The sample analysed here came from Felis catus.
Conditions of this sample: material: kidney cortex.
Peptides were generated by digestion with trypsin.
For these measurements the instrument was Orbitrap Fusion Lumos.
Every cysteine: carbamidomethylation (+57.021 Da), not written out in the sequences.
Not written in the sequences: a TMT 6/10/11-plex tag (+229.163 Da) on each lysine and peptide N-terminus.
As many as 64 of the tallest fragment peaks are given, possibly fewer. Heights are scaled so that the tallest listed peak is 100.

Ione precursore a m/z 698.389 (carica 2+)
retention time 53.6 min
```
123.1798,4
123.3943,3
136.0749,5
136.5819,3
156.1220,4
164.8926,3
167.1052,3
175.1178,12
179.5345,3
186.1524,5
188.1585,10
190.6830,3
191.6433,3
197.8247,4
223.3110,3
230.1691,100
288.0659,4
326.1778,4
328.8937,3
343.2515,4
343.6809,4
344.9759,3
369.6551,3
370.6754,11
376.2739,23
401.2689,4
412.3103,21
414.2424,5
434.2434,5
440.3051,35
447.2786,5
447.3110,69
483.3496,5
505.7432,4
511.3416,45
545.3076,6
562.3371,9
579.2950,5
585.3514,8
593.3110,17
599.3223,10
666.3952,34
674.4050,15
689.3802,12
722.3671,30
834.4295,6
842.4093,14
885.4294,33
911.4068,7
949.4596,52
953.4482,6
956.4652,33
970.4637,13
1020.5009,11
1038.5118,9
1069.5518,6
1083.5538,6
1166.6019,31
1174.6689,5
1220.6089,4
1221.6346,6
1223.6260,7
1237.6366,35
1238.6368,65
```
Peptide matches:
  PLAYCDAK	0.90
Explained intensity: 56%
Peak identities:
- y1, 376.2739
- y2, 447.3110
- y3, 562.3371
- y4, 722.3671
- y5, 885.4294
- y6, 956.4652
- y7, 1069.5518
- b2, 440.3051
- b3, 511.3416
- b4, 674.4050
- b5, 834.4295
- b6, 949.4596
- b7, 1020.5009
- y3-NH3, 545.3076
- a2, 412.3103
- a3, 483.3496
- prec-H2O++, 689.3802
- immonium Y, 136.0749
- intact tag, 230.1691